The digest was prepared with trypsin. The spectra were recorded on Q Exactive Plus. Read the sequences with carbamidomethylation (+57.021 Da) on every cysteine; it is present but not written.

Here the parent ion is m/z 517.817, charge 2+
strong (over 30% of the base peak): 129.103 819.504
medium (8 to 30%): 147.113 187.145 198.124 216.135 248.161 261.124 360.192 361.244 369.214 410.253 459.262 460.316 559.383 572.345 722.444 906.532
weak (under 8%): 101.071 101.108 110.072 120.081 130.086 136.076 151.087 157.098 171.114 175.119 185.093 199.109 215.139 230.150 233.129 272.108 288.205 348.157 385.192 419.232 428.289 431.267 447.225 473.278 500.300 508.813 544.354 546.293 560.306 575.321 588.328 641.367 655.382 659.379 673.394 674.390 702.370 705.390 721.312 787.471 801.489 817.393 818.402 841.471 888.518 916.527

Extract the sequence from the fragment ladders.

With m/z 517.817 and charge 2+, the precursor has a neutral mass of 1033.619 Da.

y ladder (C-terminus first), start = water + proton (19.018):
y1 147.113: +128.095 = K
y2 248.161: +101.048 = T
y3 361.244: +113.083 = L/I
y4 460.316: +99.072 = V
y5 559.383: +99.067 = V
y6 722.444: +163.061 = Y
y7 819.504: +97.060 = P
y8 906.532: +87.028 = S
Difference between MH+ and the last y ion: 128.09 = K

b ions read from the N-terminal end; the starting point is a proton (1.007):
b2 216.135: +215.128 = tentatively K + S, order unknown
b 575.321: +359.186 = a gap, left open
b 674.390: +99.069 = V
b 787.471: +113.081 = L/I
b 888.518: +101.047 = T
Step from the final b ion to the whole peptide (MH+ - H2O): 128.10 = K

Spectrum assigned to KSPYVVLTK (calc. 1033.617 Da). Caveat: nothing in these steps tells L from I.

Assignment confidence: almost certain, 99%
Fragment assignments: 101.108 (a1); 129.103 (y1-H2O); 130.086 (y1-NH3); 136.076 (Y immonium); 147.113 (y1); 157.098 (int SP-CO); 185.093 (int SP); 187.145 (int LT-CO); 198.124 (b2-H2O); 199.109 (b2-NH3); 215.139 (int LT); 216.135 (b2); 230.150 (y2-H2O); 233.129 (int PY-CO); 248.161 (y2); 261.124 (int PY); 348.157 (int SPY); 360.192 (int PYV); 361.244 (y3); 410.253 (y7++); 447.225 (int SPYV); 459.262 (int PYVV); 460.316 (y4); 508.813 (p-H2O++); 559.383 (y5); 572.345 (int PYVVL); 575.321 (b5); 673.394 (int PYVVLT); 674.390 (b6); 722.444 (y6); 787.471 (b7); 801.489 (y7-H2O); 819.504 (y7); 888.518 (b8); 906.532 (y8)